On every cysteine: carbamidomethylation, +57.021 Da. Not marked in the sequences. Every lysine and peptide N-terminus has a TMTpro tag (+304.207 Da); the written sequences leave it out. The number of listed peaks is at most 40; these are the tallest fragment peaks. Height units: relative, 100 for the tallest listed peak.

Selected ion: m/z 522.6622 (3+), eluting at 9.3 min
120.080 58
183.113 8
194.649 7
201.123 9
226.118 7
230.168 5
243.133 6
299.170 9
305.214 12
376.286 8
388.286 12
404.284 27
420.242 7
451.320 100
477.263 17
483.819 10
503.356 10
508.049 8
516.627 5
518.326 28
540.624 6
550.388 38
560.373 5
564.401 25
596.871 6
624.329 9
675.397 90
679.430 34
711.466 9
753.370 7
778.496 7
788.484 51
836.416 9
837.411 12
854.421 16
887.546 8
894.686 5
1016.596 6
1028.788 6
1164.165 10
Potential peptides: {"VVGDLVEVK": 0.80, "VVGDIVEVK": 0.15}
I/L variants: identical fragment masses.
Neutral mass: 1564.965 Da
Peak identities (best match):
451.320	y1
550.388	y2
679.430	y3
778.496	y4
404.284	b1
503.356	b2
560.373	b3
675.397	b4
788.484	b5
887.546	b6
1016.596	b7
376.286	a1
305.214	cleaved tag

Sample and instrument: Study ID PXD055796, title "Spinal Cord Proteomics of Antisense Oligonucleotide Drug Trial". Sample organism: Homo sapiens. Proteolysis was carried out with trypsin. MS/MS on Orbitrap Astral, fragmentation by HCD.